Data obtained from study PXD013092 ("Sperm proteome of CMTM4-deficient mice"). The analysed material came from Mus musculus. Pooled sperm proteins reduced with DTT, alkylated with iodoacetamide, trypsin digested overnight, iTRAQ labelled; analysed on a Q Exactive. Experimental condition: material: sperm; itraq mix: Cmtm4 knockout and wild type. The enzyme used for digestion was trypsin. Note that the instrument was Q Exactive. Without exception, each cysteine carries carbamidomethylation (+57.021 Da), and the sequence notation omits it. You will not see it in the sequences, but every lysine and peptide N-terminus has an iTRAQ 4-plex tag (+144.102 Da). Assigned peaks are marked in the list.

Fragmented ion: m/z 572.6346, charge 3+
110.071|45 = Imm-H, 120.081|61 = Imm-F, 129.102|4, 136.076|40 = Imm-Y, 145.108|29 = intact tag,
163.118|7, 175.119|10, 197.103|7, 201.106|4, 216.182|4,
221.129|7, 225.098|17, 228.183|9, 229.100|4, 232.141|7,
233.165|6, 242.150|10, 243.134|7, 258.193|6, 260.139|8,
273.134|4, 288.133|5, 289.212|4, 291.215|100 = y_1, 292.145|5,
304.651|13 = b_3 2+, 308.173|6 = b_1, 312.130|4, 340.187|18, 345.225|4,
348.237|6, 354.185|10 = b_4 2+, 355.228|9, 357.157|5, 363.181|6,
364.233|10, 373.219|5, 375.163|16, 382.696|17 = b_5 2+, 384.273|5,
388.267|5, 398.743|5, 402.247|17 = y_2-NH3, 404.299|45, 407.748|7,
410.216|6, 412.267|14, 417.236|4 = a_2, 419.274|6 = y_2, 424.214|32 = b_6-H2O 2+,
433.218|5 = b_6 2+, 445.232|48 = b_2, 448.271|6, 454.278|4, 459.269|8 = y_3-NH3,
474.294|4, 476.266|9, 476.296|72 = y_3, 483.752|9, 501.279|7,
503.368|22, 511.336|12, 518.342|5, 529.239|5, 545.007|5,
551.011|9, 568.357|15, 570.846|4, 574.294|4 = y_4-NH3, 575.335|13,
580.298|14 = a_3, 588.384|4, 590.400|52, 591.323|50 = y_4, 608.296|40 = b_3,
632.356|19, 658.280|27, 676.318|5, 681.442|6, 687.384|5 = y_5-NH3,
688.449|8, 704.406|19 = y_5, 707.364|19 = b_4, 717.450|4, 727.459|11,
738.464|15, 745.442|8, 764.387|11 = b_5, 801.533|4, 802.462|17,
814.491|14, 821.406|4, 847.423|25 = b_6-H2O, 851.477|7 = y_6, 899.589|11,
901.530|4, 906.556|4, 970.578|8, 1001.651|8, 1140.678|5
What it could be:
1. YHYVGTFLDGQK 99%
Mods: only the fixed ones; Share of listed intensity explained: 51%; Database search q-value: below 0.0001